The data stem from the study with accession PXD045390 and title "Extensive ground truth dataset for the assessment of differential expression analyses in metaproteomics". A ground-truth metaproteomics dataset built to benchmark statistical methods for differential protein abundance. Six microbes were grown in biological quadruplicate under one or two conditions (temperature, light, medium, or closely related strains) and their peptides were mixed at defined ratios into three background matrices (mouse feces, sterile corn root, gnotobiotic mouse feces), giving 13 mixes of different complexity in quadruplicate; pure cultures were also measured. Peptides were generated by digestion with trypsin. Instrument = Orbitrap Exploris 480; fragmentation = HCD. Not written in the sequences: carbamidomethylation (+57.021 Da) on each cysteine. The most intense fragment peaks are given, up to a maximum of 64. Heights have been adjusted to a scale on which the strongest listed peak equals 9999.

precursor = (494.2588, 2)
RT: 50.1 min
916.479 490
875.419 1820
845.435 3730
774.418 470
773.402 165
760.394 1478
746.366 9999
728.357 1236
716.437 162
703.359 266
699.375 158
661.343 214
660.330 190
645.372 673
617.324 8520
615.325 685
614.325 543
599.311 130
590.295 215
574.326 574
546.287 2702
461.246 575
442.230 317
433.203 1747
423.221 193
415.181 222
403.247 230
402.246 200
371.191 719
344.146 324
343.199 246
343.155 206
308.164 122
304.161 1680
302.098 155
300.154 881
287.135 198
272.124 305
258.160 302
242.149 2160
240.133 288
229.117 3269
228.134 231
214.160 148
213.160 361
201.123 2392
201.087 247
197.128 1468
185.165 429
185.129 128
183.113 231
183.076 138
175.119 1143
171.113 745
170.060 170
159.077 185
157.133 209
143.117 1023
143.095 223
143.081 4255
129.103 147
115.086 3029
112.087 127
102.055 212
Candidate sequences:
- AAVEALEER	0.99
Calculated mass: 986.5033 Da
Intensity explained: 79%
Backbone bonds with an ion: 8 of 8
Neutral mass: 986.503 Da
Matched peaks: 175.119: y1, 304.161: y2, 433.203: y3, 546.287: y4, 617.324: y5, 746.366: y6, 845.435: y7, 423.221: y7^2+, 916.479: y8, 143.081: b2, 242.149: b3, 371.191: b4, 442.230: b5, 287.135: y2-NH3, 599.311: y5-H2O, 728.357: y6-H2O, 115.086: a2, 343.199: a4, 143.117: int AV-CO, 157.133: int AL-CO, 171.113: int AV, 183.076: int EA-H2O, 185.129: int AL, 201.087: int EA, 201.123: int VE-CO, 229.117: int VE, 300.154: int AVE, 102.055: immonium E, 112.087: immonium R-NH3